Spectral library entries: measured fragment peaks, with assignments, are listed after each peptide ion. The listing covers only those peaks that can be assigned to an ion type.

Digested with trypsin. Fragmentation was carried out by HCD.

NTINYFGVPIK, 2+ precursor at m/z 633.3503
136.0761|205 (immonium Y),
147.1131|327 (y1),
183.1496|175 (int PI-28),
187.1450|114 (int TI-28),
188.1034|411 (a2),
197.1299|50 (int VP),
198.0875|279 (b2-18),
199.0707|36 (b2-17),
200.1395|359 (int IN-28),
211.1440|123 (int PI),
215.1396|45 (int TI),
216.0983|433 (b2),
228.1350|189 (int IN),
250.1194|77 (int NY-28),
260.1977|59 (y2),
278.1134|97 (int NY),
311.1725|175 (b3-18),
329.1835|59 (b3),
339.2404|41 (y3-18),
357.2504|999 (y3),
391.1978|60 (int INY),
425.1841|50 (int NYF),
456.3195|52 (y4),
482.2065|110 (int NYFG),
513.3367|130 (y5),
660.4150|145 (y6),
823.4728|162 (y7),
937.5193|409 (y8),
1050.6062|217 (y9)
Confidence: secure

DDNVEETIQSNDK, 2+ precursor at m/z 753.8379
203.0672|268 (a2),
216.0987|240 (int QS),
230.0769|158 (int DN),
231.0625|458 (b2),
345.1047|687 (b3),
416.1772|176 (a4),
444.1723|213 (b4),
463.2156|431 (y4),
574.2416|160 (y5-17),
591.2753|403 (y5),
704.3651|283 (y6),
805.4128|212 (y7),
916.4305|128 (y8-18),
934.4482|416 (y8),
1046.4708|138 (y9-17),
1063.4871|999 (y9)
Confidence: secure

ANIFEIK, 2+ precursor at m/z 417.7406
102.0553|62 (immonium E),
120.0810|881 (immonium F),
129.1025|621 (y1-18),
130.0864|370 (y1-17),
147.1128|872 (y1),
158.0920|199 (a2),
169.0611|542 (b2-17),
186.0876|999 (b2),
200.1395|202 (int NI-28),
215.1400|149 (int EI-28),
228.1342|102 (int NI),
233.1650|671 (int IF-28),
243.1351|68 (int EI),
249.1250|72 (int FE-28),
260.1973|939 (y2),
261.1594|566 (int IF),
277.1187|396 (int FE),
371.2291|475 (y3-18),
389.2413|321 (y3),
390.2006|296 (int IFE),
429.2152|56 (b4-17),
504.2480|57 (int NIFE),
536.3085|810 (y4),
649.3941|482 (y5),
746.4113|225 (y6-17),
763.4349|132 (y6)
Confidence: secure

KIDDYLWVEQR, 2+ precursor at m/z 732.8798
175.1197|172 (y1),
214.1910|59 (a2),
224.1770|51 (b2-18),
225.1596|48 (b2-17),
242.1869|99 (b2),
303.1790|240 (y2),
339.2044|43 (b3-18),
357.2154|147 (b3),
394.1275|47 (int DDY),
432.2243|105 (y3),
472.2421|141 (b4),
531.2873|172 (y4),
700.3380|45 (y5-17),
717.3711|432 (y5),
724.3715|70 (parent-17^2+),
830.4553|340 (y6),
993.5158|300 (y7),
1033.5332|57 (b8),
1108.5404|274 (y8),
1223.5715|999 (y9),
1336.6564|445 (y10)
Confidence: secure